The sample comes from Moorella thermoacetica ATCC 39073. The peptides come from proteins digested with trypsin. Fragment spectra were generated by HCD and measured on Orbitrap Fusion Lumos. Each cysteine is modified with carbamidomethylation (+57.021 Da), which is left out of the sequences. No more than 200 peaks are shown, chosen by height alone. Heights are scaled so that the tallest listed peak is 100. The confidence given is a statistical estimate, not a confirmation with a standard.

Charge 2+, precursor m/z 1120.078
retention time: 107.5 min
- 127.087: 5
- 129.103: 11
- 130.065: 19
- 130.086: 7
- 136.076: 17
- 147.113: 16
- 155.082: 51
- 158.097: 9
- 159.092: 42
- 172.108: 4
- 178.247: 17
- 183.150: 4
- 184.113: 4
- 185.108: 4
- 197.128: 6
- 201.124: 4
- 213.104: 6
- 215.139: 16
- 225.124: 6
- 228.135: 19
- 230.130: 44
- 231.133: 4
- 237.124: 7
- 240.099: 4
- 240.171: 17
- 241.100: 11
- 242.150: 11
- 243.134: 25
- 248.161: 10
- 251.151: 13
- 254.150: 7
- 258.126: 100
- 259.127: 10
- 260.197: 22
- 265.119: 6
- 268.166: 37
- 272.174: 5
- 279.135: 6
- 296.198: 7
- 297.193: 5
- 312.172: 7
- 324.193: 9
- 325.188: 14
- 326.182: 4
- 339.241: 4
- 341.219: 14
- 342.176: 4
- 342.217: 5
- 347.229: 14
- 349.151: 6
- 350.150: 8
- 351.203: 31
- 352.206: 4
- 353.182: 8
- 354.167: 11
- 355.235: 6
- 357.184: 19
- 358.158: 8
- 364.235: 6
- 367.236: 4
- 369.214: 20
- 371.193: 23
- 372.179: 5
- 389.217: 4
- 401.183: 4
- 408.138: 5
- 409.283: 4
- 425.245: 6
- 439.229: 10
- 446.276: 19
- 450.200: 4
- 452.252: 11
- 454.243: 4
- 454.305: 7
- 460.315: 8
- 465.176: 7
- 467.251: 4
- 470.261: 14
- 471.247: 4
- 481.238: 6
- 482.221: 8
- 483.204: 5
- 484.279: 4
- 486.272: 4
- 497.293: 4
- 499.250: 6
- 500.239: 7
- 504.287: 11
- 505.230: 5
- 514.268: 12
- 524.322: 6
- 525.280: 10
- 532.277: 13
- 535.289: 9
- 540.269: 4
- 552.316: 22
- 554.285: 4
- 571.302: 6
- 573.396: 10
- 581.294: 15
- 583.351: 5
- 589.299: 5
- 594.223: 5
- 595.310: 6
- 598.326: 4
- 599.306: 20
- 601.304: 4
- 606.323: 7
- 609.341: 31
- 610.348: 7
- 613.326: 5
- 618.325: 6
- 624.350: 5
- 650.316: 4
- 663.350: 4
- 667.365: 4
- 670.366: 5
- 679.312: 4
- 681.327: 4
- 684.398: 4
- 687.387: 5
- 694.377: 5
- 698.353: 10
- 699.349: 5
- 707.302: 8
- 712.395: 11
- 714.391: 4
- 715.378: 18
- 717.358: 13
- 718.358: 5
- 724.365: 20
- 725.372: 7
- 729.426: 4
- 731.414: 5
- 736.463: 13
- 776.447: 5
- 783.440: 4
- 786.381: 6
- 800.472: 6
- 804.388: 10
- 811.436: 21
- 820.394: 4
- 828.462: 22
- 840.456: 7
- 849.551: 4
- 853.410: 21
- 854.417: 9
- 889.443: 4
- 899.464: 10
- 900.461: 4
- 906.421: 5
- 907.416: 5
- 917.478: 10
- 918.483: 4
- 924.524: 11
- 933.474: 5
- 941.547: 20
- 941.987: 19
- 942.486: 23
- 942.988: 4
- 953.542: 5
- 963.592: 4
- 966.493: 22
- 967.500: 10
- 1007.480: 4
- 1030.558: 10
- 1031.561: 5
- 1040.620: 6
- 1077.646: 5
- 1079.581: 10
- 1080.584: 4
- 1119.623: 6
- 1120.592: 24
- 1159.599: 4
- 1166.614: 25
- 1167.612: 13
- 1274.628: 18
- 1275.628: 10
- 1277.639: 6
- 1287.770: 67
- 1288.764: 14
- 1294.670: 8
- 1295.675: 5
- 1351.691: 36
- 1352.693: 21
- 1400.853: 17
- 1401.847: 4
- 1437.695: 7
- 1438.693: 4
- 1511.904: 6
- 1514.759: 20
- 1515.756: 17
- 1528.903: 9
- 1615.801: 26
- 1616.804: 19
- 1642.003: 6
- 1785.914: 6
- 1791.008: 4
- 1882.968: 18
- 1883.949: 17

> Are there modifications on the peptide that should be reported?
None.

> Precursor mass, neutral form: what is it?
2238.141 Da, i.e. (m/z − 1.00728) × 2.

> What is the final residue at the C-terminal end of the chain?
That is lysine (K).

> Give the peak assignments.
147.113 = y1 | 260.197 = y2 | 446.276 = y3 | 609.341 = y4 | 724.365 = y5 | 853.410 = y6 | 966.493 = y7 | 1079.581 = y8 | 1166.614 = y9 | 1294.670 = y10 | 1351.691 = y11 | 1514.759 = y12 | 1615.801 = y13 | 1785.914 = y15 | 1882.968 = y16 | 941.987 = y16 2+ | 258.126 = b2 | 454.243 = b4 | 624.350 = b6 | 129.103 = y1-H2O | 130.086 = y1-NH3 | 1277.639 = y10-NH3 | 933.474 = y16-NH3 2+ | 230.130 = a2 | 254.150 = internal VPG | 268.166 = internal AVP | 325.188 = internal AVPG | 349.151 = internal YGQ | 367.236 = internal VPGI | 369.214 = internal PGIT | 408.138 = internal EDY | 450.200 = internal TYGQ | 465.176 = internal DYW | 471.247 = internal IIED | 532.277 = internal PGITY | 589.299 = internal PGITYG | 594.223 = internal EDYW | 136.076 = imm Y | 159.092 = imm W | 231.133 = a2 isotope | 259.127 = b2 isotope | 610.348 = y4 isotope | 725.372 = y5 isotope | 854.417 = y6 isotope | 942.486 = y16 2+ isotope | 942.988 = y16 2+ 2nd isotope | 967.500 = y7 isotope | 1080.584 = y8 isotope | 1167.612 = y9 isotope | 1295.675 = y10 isotope | 1352.693 = y11 isotope | 1515.756 = y12 isotope | 1616.804 = y13 isotope

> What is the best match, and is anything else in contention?
WAVPGITYGQSIIEDYWLK
Probability: 99%
Next best: none close
Probably co-isolated: ELVQELQLPINNLYLIVTK [z=2] - 243.134 = b2 | 248.161 = y2 | 347.229 = y3 | 460.315 = y4 | 470.261 = b4 | 573.396 = y5 | 599.306 = b5 | 736.463 = y6 | 849.551 = y7 | 963.592 = y8 | 1287.770 = y11 | 1400.853 = y12 | 1528.903 = y13 | 1642.003 = y14